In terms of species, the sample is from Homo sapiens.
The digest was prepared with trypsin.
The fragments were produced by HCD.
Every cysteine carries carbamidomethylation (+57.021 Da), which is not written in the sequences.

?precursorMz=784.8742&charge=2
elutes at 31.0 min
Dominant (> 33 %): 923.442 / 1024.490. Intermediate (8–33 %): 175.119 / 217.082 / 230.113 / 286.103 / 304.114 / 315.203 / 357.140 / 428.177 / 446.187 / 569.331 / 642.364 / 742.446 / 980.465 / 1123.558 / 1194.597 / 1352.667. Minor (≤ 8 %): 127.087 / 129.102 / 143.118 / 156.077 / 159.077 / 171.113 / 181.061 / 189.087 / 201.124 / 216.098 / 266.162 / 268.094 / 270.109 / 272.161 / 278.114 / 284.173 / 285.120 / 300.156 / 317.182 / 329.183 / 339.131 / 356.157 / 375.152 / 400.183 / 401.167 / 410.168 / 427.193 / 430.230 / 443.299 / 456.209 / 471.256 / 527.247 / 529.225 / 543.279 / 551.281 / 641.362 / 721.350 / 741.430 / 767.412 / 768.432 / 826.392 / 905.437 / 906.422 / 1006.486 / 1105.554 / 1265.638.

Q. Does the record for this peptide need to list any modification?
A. Yes, as follows: deamidation on Q2.

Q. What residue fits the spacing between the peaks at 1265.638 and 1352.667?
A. The match is serine (S): gap 87.029, residue mass 87.032.

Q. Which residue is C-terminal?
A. Arginine, written R.

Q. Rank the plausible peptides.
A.
  SQ(deam)SAAVTPSSTTSSTR: 0.99

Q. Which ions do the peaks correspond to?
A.
- 143.118: internal AV-CO
- 159.077: internal SA
- 171.113: internal AV
- 175.119: y1
- 189.087: a2
- 201.124: internal VT
- 217.082: b2
- 230.113: internal SAA
- 272.161: internal AVT
- 286.103: b3-H2O
- 304.114: b3
- 329.183: internal SAAV
- 357.140: b4-H2O
- 375.152: b4
- 428.177: b5-H2O
- 446.187: b5
- 527.247: b6-H2O
- 551.281: y5
- 721.350: y7-H2O
- 826.392: y8
- 905.437: y9-H2O
- 906.422: y9-NH3
- 923.442: y9
- 1006.486: y10-H2O
- 1024.490: y10
- 1105.554: y11-H2O
- 1123.558: y11
- 1194.597: y12
- 1265.638: y13
- 1352.667: y14

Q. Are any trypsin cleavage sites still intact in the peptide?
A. There are none.

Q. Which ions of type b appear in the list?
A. b2, b3, b4 and b5.